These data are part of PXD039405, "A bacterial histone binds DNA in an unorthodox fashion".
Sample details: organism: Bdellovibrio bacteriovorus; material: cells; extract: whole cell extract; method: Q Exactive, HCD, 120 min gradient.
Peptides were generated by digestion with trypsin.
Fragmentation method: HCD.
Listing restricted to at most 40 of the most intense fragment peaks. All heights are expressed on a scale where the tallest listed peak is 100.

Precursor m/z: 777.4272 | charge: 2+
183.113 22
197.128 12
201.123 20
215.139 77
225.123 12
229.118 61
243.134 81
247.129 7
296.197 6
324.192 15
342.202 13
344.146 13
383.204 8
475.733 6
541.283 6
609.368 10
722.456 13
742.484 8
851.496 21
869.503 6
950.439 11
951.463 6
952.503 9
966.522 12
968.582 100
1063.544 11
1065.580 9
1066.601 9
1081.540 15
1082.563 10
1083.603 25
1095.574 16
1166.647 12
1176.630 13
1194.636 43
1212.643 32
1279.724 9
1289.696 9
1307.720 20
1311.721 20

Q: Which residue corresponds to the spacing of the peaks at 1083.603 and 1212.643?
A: gap=129.040; residue=glutamate (E); residue mass=129.043

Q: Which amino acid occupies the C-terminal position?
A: V, that is, valine.

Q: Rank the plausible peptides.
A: ELVEDPERLLLEV
Confidence: confident, 99%

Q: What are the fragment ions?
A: y8 = 968.582, b2 = 243.134, a2 = 215.139, y2-H2O = 229.118, b10 = 1194.636, y10 = 1212.643, y9 = 1083.603, b11 = 1307.720, y11 = 1311.721, b9 = 1081.540, b3-H2O = 324.192, int VED = 344.146, b3 = 342.202, int PERLLL = 722.456, b10-H2O = 1176.630, a10 = 1166.647, b2-H2O = 225.123, b9-H2O = 1063.544, int PERLL = 609.368, y9-H2O = 1065.580, b11-H2O = 1289.696, a11 = 1279.724, int PER = 383.204, y6 = 742.484, y2 = 247.129, b8-H2O²⁺ = 475.733, b9²⁺ = 541.283

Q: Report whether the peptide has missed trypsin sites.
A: 1, C-terminal to R8.

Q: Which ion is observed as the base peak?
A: The identity of the m/z 968.582 peak is y8: the last 8 residues (PERLLLEV), charge 1+.

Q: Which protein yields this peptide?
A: Dihydrolipoyllysine-residue succinyltransferase component of 2-oxoglutarate dehydrogenase complex (AZI85_05970, A0A150WF69, Bdellovibrio bacteriovorus), residues 409 to 421; number of other genes with the same peptide: 2.